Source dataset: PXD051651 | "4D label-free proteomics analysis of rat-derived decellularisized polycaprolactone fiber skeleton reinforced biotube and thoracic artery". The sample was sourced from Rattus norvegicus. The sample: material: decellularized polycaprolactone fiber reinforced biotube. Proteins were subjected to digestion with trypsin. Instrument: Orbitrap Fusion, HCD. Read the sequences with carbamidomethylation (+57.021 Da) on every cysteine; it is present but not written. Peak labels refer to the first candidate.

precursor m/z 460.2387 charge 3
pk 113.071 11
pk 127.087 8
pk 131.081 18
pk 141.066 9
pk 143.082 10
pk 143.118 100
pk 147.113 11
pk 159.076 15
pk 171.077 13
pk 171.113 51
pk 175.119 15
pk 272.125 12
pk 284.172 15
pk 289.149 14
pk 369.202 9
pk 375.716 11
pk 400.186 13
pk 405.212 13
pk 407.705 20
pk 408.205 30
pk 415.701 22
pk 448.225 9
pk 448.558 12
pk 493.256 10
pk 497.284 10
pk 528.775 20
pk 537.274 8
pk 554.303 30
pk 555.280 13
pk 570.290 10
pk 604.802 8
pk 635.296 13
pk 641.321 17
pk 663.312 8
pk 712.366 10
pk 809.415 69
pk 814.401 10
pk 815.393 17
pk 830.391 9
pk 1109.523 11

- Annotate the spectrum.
  147.113  y1
284.172  y2
641.321  y5
712.366  y6
809.415  y7
405.212  y7(2+)
1109.523  y10
604.802  y11(2+)
171.113  b2
570.290  b6
143.118  a2
272.125  VGD internal
400.186  VGDQ internal
663.312  PADIEH internal

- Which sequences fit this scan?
  1. VAVGDQPADIEHK (confidence 0.99)

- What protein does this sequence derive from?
  Interferon-induced GTP-binding protein Mx1 (Mx1, P18588), residues 176 to 188; the same sequence is also encoded elsewhere (other genes: 1).

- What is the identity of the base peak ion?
  Peak at m/z 143.118, assigned a2: the first 2 residues (VA), charge 1+, minus CO.

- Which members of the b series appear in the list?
  b2 and b6.